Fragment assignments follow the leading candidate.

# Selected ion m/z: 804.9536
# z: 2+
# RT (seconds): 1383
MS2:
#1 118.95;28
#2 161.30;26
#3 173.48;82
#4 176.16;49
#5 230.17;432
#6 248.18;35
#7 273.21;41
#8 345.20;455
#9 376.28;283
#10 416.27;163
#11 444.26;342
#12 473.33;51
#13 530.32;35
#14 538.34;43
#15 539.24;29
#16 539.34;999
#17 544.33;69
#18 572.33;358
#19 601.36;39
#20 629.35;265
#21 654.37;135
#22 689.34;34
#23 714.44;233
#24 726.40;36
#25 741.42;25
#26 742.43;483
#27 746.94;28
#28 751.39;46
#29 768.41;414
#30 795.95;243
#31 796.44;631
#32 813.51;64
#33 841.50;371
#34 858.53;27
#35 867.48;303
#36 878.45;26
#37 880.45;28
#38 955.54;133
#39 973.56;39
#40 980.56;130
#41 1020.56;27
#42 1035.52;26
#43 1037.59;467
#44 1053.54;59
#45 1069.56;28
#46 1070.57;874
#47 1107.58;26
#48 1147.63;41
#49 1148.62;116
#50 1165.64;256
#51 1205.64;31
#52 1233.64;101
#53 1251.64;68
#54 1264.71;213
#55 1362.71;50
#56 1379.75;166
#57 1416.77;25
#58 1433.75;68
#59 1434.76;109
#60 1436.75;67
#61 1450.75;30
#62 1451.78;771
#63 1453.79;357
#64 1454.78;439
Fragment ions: whole tag (230.17), b1 (345.20), y1 (376.28), a2 (416.27), b2 (444.26), y2 (539.34), a3 (544.33), b3 (572.33), a4 (601.36), b4 (629.35), y3 (654.37), a5 (714.44), b5 (742.43), y4-17 (751.39), y4 (768.41), p-18^2 (795.95), p-17^2 (796.44), b6 (841.50), y5 (867.48), b7 (955.54), y6 (980.56), y7-17 (1020.56), y7 (1037.59), b8-17 (1053.54), b8 (1070.57), y8-18 (1147.63), y8-17 (1148.62), y8 (1165.64), a9 (1205.64), b9 (1233.64), y9 (1264.71)
Best hit: (+229.16)-DVQGLVNDYK(+229.16) [very high]
Calculated mass: 1607.8925 Da; Matched intensity: 75%; Cleavages seen: 9 of 9; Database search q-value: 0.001; Measured neutral mass: 1607.893 Da

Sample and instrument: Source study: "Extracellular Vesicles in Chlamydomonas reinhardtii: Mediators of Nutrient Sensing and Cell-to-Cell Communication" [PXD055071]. The sample is from Chlamydomonas reinhardtii. Experimental condition: material: extracellular vesicles from culture medium. The protein sample was treated with trypsin for digestion. MS/MS on Orbitrap Fusion, fragmentation by HCD.